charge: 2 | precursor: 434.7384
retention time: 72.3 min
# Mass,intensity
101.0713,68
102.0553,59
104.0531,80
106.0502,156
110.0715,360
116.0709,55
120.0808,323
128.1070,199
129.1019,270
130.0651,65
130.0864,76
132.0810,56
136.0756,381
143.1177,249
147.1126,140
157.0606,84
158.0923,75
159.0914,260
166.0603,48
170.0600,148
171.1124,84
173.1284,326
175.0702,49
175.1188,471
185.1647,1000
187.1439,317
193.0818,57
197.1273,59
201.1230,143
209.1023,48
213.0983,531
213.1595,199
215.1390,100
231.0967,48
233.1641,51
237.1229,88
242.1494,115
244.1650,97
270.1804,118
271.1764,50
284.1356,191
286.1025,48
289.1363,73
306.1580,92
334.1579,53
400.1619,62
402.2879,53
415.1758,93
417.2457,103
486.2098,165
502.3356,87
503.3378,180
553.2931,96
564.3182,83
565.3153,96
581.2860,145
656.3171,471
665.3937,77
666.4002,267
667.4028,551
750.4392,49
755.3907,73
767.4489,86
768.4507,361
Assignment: LVGLAMAHG
Estimated probability: 99%
Theoretical neutral mass: 867.4637 Da | Error: -1.6 ppm | From protein: Retinol dehydrogenase 13 (Rdh13, Q8CEE7) | Location: 316-324 | Taxon: Mus musculus
Assigned peaks: 213.0983 is y2, 284.1356 is y3, 415.1758 is y4, 486.2098 is y5, 656.3171 is y7, 755.3907 is y8, 213.1595 is b2, 270.1804 is b3, 185.1647 is a2, 242.1494 is int GLA, 104.0531 is immonium M, 110.0715 is immonium H

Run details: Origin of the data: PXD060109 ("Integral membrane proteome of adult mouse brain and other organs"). The biological source of the sample is Mus musculus. The sample: genotype: wild type; material: kidney; extract: integral membrane fraction (carbonate-extracted); time: adult. The protease used was trypsin.